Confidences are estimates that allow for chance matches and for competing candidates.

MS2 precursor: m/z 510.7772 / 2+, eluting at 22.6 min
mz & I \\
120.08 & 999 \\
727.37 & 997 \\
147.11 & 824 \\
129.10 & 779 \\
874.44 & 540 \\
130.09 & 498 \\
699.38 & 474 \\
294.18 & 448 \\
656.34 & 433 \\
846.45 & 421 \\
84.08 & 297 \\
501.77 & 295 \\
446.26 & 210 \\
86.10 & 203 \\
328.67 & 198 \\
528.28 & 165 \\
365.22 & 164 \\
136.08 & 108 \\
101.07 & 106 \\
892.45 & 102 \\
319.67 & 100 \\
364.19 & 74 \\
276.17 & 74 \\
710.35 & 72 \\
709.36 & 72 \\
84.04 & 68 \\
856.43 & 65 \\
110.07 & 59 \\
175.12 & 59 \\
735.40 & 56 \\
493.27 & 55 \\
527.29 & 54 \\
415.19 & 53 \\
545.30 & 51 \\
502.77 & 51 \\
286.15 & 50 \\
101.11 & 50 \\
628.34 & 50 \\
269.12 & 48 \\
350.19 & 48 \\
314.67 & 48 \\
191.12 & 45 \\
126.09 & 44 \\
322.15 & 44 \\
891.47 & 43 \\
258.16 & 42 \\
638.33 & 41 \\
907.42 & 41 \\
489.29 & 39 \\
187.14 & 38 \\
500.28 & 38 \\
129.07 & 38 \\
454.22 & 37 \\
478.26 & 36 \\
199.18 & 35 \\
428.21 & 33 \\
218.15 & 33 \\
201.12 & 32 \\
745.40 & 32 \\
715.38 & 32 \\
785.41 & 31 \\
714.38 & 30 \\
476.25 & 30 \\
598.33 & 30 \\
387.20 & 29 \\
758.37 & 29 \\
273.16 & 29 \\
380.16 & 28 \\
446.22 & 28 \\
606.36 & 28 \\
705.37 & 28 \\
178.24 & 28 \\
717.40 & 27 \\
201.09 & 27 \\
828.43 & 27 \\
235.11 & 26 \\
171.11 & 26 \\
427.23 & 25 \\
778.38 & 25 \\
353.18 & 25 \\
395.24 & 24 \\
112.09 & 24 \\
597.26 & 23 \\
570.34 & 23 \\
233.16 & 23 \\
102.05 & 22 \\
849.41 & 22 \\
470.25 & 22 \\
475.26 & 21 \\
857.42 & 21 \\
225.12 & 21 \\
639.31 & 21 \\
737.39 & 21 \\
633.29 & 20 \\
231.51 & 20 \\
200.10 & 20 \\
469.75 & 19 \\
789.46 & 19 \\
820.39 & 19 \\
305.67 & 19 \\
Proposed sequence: EREIQAFK, confident
Modified residues: none | Calculated monoisotopic mass: 1019.5400 Da | Precursor mass error: -0.1 ppm | Matched intensity: 83% | Cleavages seen: 7 of 7 | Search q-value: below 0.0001 | From protein: DNA topoisomerase 1 (topA, A0A2D3L6X6) | Residues: 197-204 | Precursor neutral mass: 1019.540 Da | Order not fixed by the main ion series: none
Ions assigned:
mz,ion
84.04,Imm-E-H2O
84.08,Imm-K-NH3
86.10,Imm-L/I
101.07,Imm-Q
101.11,Imm-K
102.05,a1+
112.09,Imm-R-NH3
120.08,Imm-F
129.10,y1-H2O+
130.09,y1-NH3+
147.11,y1+
200.10,QA internal
258.16,a2+
269.12,b2-NH3+
276.17,y2-H2O+
286.15,b2+
294.18,y2+
319.67,b5-H2O++
328.67,b5++
364.19,b6++
365.22,y3+
387.20,a3+
415.19,b3+
446.26,y7++
475.26,y4-H2O+
476.25,y4-NH3+
493.27,y4+
500.28,a4+
501.77,parent-H2O++
527.29,REIQ internal
528.28,b4+
606.36,y5+
628.34,a5+
638.33,b5-H2O+
639.31,b5-NH3+
656.34,b5+
699.38,a6+
709.36,b6-H2O+
710.35,b6-NH3+
717.40,y6-H2O+
727.37,b6+
735.40,y6+
846.45,a7+
856.43,b7-H2O+
857.42,b7-NH3+
874.44,b7+

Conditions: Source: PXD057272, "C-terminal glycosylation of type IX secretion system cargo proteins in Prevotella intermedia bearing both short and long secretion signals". Taxonomy: Prevotella intermedia ATCC 25611 = DSM 20706. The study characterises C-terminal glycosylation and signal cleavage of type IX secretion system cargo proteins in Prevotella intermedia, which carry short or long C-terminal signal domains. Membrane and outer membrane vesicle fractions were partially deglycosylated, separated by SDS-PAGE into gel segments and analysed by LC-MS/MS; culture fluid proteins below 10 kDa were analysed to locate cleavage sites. The sample: strain: ATCC 25611; medium: brain-heart infusion and tryptic soy broth with hemin, vitamin K and cysteine; time: 24 h growth. The enzyme used for digestion was trypsin. Instrument for these spectra: Orbitrap Fusion Lumos.